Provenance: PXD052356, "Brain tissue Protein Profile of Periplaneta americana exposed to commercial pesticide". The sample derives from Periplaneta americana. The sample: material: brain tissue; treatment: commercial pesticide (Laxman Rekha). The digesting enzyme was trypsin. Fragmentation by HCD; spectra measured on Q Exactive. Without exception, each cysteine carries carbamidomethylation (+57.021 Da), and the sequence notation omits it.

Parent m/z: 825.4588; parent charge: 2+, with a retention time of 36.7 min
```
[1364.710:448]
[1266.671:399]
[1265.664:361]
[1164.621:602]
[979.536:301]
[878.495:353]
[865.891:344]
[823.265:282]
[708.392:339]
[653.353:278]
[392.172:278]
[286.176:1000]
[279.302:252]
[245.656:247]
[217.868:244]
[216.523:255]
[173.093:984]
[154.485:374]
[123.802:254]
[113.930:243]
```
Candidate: TALVTGGATGIGLEYVK
Confidence: 90%
Chemical formula: C74H124N18O24
Mass error: -0.3 ppm
Backbone bonds with an ion: 7 of 16
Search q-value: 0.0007
From protein: C2H2-type domain-containing protein (ANN_24054, A0ABQ8S2P2)
Organism: Periplaneta americana
Neutral mass: 1648.903 Da
Identified fragments: 708.392 (y6), 878.495 (y8), 979.536 (y9), 1164.621 (y12), 1265.664 (y13), 173.093 (b2), 286.176 (b3), 653.353 (b8-18), 1266.671 (y13 13C)